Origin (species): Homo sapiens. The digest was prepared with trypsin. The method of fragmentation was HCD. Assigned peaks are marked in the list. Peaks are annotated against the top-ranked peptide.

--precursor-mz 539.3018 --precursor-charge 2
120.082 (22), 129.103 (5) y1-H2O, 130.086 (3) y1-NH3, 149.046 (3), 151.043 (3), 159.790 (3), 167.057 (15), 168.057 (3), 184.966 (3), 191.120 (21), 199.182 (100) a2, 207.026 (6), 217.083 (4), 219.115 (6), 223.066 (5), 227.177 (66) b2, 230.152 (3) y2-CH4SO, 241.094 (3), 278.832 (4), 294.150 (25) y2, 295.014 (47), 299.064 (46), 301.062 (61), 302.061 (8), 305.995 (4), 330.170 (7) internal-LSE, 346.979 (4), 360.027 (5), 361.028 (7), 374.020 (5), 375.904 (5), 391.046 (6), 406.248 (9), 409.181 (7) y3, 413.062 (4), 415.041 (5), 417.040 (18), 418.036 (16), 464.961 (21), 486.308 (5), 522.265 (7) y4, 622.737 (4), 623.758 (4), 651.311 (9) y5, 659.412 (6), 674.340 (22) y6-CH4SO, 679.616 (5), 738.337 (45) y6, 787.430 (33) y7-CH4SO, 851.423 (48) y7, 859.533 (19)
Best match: LLLSELDM(ox)K, 0.99
Mods: oxidation on M8
Elemental formula: C47H84N10O16S
Precursor error: +9.5 ppm
Protein match: Coiled-coil domain-containing protein 33 (CCDC33, Q8N5R6)
Protein positions: 695-703
Protein's organism: Homo sapiens
Order not fixed by the main ion series: M8-K9